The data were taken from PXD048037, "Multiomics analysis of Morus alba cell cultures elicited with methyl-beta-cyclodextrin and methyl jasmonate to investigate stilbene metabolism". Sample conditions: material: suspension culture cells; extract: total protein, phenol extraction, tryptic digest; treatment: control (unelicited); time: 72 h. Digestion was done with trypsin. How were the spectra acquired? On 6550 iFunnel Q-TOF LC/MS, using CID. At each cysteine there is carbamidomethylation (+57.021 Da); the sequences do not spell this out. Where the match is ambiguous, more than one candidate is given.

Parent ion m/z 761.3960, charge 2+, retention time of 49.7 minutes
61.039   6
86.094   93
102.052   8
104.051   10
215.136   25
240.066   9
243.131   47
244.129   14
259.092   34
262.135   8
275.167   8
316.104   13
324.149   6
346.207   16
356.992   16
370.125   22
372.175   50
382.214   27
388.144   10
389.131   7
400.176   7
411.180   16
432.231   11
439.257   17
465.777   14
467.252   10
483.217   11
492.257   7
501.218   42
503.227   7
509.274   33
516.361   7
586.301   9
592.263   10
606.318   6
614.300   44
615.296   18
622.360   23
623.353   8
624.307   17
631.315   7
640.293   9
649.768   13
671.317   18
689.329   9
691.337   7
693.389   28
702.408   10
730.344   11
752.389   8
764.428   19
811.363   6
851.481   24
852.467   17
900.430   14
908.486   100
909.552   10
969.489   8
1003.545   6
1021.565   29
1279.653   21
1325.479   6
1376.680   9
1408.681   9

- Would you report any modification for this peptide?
  None.

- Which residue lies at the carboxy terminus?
  Lysine [K].

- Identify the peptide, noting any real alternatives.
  {"IEEELGSAAIYAGAK": "99%"}

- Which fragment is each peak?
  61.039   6 [?]
86.094   93 [immonium L/I]
102.052   8 [?]
104.051   10 [?]
215.136   25 [a(2)]
240.066   9 [?]
243.131   47 [b(2)]
244.129   14 [?]
259.092   34 [internal EE]
262.135   8 [?]
275.167   8 [y(3)]
316.104   13 [?]
324.149   6 [?]
346.207   16 [y(4)]
356.992   16 [?]
370.125   22 [?]
372.175   50 [b(3)]
382.214   27 [?]
388.144   10 [?]
389.131   7 [?]
400.176   7 [?]
411.180   16 [?]
432.231   11 [?]
439.257   17 [?]
465.777   14 [?]
467.252   10 [?]
483.217   11 [b(4)-H2O]
492.257   7 [?]
501.218   42 [b(4)]
503.227   7 [?]
509.274   33 [y(5)]
516.361   7 [?]
586.301   9 [?]
592.263   10 [?]
606.318   6 [?]
614.300   44 [b(5)]
615.296   18 [?]
622.360   23 [y(6)]
623.353   8 [?]
624.307   17 [?]
631.315   7 [y(13)-H2O^2]
640.293   9 [?]
649.768   13 [?]
671.317   18 [b(6)]
689.329   9 [?]
691.337   7 [?]
693.389   28 [y(7)]
702.408   10 [?]
730.344   11 [?]
752.389   8 [parent-H2O^2]
764.428   19 [y(8)]
811.363   6 [?]
851.481   24 [?]
852.467   17 [?]
900.430   14 [b(9)]
908.486   100 [y(10)]
909.552   10 [?]
969.489   8 [?]
1003.545   6 [y(11)-H2O]
1021.565   29 [y(11)]
1279.653   21 [y(13)]
1325.479   6 [?]
1376.680   9 [?]
1408.681   9 [y(14)]

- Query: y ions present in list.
  y3, y4, y5, y6, y7, y8, y10, y11, y13 and y14.

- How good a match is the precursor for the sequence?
  A theoretical m/z of 761.3934 puts the error at +3.4 ppm.

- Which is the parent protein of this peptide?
  phosphopyruvate hydratase (L484_001983, W9R689, Morus notabilis), residues 397 to 411.